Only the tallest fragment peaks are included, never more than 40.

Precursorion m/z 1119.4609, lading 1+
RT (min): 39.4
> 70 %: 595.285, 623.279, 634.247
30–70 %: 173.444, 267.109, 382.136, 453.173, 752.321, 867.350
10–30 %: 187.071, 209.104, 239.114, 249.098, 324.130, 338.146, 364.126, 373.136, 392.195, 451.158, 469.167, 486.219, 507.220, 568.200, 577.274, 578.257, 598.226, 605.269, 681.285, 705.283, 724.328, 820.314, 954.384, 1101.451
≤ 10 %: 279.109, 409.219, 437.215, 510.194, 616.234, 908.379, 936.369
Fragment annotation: b2 187.071, int DAH 324.130, int AHE 338.146, int HED-18 364.126, int HED 382.136, int IDAH 437.215, int DAHE 453.173, int HEDS 469.167, b5 486.219, a6 595.285, b6-18 605.269, y5-18 616.234, b6 623.279, y5 634.247, y6 705.283, a7 724.328, b7 752.321, y7 820.314, b8 867.350, b9-18 936.369, b9 954.384, prec-18 1101.451
Ranking: {"GEIDAHEDSF": "99%"}
Mods: none
Molecular formula: C47H66N12O20
Error: +1.8 ppm
Explained intensity: 68%
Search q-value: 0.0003
Source protein: Spectrin alpha chain, non-erythrocytic 1 (SPTAN1, Q13813)
Residues: 408-417
Taxon: Homo sapiens
Neutral mass: 1118.454 Da
Residues whose order the peaks leave open: G1-E2

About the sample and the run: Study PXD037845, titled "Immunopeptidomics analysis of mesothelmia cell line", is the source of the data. Sample organism: Homo sapiens. The samples were not digested with a protease. The instrument used was Orbitrap Fusion.